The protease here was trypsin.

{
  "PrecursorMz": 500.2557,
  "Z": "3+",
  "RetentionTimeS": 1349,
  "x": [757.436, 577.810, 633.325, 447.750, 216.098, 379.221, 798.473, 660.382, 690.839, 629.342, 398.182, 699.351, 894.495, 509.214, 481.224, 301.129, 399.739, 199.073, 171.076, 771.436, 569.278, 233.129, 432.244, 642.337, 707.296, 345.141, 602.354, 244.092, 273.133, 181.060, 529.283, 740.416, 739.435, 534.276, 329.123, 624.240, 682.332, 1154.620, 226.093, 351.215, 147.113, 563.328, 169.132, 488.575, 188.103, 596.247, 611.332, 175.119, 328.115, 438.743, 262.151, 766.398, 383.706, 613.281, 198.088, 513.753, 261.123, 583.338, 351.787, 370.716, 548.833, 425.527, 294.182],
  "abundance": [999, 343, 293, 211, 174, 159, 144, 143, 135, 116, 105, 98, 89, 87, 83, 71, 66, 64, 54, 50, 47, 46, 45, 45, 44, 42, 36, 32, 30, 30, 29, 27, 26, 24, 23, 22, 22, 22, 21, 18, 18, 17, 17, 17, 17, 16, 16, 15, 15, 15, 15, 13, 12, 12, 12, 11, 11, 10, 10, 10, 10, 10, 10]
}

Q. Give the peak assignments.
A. 147.113 y1, 563.328 y4, 660.382 y5, 757.436 y6, 379.221 y6(2+), 894.495 y7, 447.750 y7(2+), 529.283 y8(2+), 1154.620 y9, 577.810 y9(2+), 642.337 y10(2+), 699.351 y11(2+), 216.098 b2, 345.141 b3, 740.416 y6-17, 633.325 y10-18(2+), 690.839 y11-17(2+), 198.088 b2-18, 199.073 b2-17, 328.115 b3-17, 188.103 a2, 233.129 PY-28 internal, 244.092 NE internal, 261.123 PY internal, 273.133 YH-28 internal, 301.129 YH internal, 351.215 PPR internal, 398.182 PYH internal, 611.332 PPRPY internal

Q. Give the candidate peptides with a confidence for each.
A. TNEPYHPPRPYK - 99%

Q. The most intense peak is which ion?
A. m/z 757.436 represents y6, namely the last 6 residues (PPRPYK), charge 1+.

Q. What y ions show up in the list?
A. y1, y4, y5, y6, y7, y8, y9, y10 and y11.

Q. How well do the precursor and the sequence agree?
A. Referenced to the computed m/z of 500.2528, the error is +5.9 ppm.